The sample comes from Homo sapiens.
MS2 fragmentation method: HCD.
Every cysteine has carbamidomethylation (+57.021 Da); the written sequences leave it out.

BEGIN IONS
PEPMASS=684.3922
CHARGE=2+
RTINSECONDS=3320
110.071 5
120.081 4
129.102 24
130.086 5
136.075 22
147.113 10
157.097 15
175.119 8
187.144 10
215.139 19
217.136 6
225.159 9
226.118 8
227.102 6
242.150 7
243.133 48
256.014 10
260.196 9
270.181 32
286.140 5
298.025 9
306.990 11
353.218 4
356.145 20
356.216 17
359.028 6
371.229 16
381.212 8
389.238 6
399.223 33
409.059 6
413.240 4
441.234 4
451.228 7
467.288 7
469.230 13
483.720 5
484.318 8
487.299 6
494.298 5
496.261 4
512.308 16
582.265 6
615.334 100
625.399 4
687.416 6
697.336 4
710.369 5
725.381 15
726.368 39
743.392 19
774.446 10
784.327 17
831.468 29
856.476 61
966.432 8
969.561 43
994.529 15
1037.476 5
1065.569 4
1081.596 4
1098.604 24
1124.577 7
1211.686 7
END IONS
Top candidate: GVLEILQPEEIK (0.99)
Modified residues: none
Theoretical neutral mass: 1366.7708 Da
Precursor mass error: -0.7 ppm
Share of listed intensity explained: 69%
Backbone bonds with an ion: 9 of 11
Source protein: Ephexin-1 (NGEF, Q8N5V2)
Protein positions: 262-273
Species: Homo sapiens
Residues the ladder does not order: G1-V2, P8-E9
Fragment ions: 615.334: y5, 856.476: y7, 243.133: LE internal, 969.561: y8, 726.368: y6-NH3, 399.223: b4, 270.181: b3, 129.102: a2, 1098.604: y9, 356.145: PEE internal, 215.139: LE-CO internal, 743.392: y6, 356.216: LEI internal, 512.308: b5, 371.229: y3-H2O, 157.097: b2, 725.381: y6-H2O, 469.230: PEEI internal, 147.113: y1, 260.196: y2, 226.118: QP internal, 381.212: b4-H2O, 242.150: LQ internal, 1211.686: y10, 389.238: y3, 227.102: PE internal, 494.298: b5-H2O, 130.086: y1-NH3